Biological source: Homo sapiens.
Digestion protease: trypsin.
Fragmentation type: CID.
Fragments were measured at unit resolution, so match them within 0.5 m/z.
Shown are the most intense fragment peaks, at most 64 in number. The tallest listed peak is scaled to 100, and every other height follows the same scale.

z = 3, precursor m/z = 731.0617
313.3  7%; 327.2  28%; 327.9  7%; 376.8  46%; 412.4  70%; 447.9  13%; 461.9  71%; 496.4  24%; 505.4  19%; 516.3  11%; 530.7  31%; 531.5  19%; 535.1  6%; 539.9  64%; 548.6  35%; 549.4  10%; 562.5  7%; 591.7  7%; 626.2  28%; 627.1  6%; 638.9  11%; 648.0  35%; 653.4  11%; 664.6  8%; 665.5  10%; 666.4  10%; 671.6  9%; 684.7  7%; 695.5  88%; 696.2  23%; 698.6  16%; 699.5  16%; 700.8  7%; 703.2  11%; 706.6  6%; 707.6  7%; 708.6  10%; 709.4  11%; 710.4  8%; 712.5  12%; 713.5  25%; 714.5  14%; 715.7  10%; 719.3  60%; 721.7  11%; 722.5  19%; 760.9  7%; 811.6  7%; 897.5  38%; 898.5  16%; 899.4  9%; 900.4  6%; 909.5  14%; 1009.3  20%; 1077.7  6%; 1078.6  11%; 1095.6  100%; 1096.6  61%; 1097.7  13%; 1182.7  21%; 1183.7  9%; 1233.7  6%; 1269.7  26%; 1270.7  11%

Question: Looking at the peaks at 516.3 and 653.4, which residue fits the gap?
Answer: The gap equals 137.1 and corresponds to histidine (H), which has a residue mass of 137.1.

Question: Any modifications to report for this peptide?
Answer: Yes. To be listed: a TMT 6/10/11-plex tag on the N-terminus.

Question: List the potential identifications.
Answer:
- (tmt)-ASAGHVAVSSPTPETGPLQR: 99%

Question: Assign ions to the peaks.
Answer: 327.2 = b5^2; 376.8 = b6^2; 412.4 = b7^2; 461.9 = b8^2; 505.4 = b9^2; 516.3 = b4; 548.6 = y10^2; 591.7 = y11^2; 638.9 = b12-18^2; 648.0 = b12^2; 653.4 = b5; 811.6 = b15^2; 897.5 = y8; 898.5 = y8 isotope; 1009.3 = b19^2; 1078.6 = b10-18 or y10-17; 1095.6 = y10; 1182.7 = y11; 1183.7 = y11 isotope; 1269.7 = y12; 1270.7 = y12 isotope